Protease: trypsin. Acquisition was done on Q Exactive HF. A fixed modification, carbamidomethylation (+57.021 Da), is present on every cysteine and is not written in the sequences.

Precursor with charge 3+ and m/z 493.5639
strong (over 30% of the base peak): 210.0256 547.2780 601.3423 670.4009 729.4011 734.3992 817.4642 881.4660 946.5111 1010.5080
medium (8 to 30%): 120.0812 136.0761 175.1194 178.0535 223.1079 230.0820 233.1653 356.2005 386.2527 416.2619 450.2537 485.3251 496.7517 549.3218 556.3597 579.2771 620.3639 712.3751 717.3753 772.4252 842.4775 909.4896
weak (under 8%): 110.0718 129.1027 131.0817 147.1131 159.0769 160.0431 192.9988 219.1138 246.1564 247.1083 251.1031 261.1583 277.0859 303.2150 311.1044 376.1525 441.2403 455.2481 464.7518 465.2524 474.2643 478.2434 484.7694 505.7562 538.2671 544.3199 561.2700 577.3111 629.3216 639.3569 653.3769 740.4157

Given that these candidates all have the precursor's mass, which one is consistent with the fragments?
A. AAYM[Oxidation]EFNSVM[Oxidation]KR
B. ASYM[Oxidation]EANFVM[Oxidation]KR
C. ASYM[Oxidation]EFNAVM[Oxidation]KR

Choose C, ASYM[Oxidation]EFNAVM[Oxidation]KR.

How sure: confident
Marked peaks:
immonium F: 120.0812
a2+: 131.0817
immonium Y: 136.0761
b2+: 159.0769
y1+: 175.1194
y2+: 303.2150
y3-CH4SO+: 386.2527
y7++: 441.2403
y3+: 450.2537
y8-H2O++: 496.7517
y8++: 505.7562
y9-CH4SO++: 547.2780
y4+: 549.3218
y5-CH4SO+: 556.3597
y9++: 579.2771
y5+: 620.3639
y6-CH4SO+: 670.4009
y6-NH3+: 717.3753
y6+: 734.3992
y7-CH4SO+: 817.4642
y7+: 881.4660
y8-CH4SO+: 946.5111
y8+: 1010.5080